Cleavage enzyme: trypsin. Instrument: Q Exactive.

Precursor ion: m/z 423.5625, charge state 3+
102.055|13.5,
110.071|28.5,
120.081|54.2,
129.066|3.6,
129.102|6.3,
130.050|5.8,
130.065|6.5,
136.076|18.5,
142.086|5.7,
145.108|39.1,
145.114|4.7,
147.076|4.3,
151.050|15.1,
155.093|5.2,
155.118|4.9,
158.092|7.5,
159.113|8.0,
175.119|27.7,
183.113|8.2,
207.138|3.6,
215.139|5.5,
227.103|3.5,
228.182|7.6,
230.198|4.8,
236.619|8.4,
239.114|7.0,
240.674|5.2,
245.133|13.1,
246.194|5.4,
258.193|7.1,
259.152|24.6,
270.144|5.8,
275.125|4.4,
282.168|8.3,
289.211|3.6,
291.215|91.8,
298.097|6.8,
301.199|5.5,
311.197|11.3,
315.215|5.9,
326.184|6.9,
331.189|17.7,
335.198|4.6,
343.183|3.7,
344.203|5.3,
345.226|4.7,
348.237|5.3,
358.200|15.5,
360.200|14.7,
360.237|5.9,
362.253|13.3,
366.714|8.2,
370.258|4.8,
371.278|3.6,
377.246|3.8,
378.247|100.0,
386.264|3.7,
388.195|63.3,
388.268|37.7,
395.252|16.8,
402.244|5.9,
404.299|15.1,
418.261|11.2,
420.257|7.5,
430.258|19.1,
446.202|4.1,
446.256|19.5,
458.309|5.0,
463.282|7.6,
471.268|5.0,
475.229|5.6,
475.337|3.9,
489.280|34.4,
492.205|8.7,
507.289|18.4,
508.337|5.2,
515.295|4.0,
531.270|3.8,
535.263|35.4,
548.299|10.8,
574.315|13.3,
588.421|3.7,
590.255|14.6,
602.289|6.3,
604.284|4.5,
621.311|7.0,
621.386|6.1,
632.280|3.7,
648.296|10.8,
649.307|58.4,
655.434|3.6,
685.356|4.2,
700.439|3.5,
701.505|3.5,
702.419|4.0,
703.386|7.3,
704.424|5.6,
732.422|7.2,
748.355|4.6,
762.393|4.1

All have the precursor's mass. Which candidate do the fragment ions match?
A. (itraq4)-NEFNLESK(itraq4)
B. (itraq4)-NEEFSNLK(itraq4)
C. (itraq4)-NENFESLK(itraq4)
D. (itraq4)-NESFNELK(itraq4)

A fits best. For the b and y ions, the match counts are 8 for A, 4 for B, 5 for C and 5 for D.

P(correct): 0.99
Peaks accounted for:
y1	291.215
y2	378.247
y3	507.289
b1	259.152
b2	388.195
b3	535.263
b4	649.307
b5	762.393
y2-H2O	360.237
y3-H2O	489.280
b4-NH3	632.280
a2	360.200
a4	621.311
immonium E	102.055
immonium F	120.081
tag ion	145.108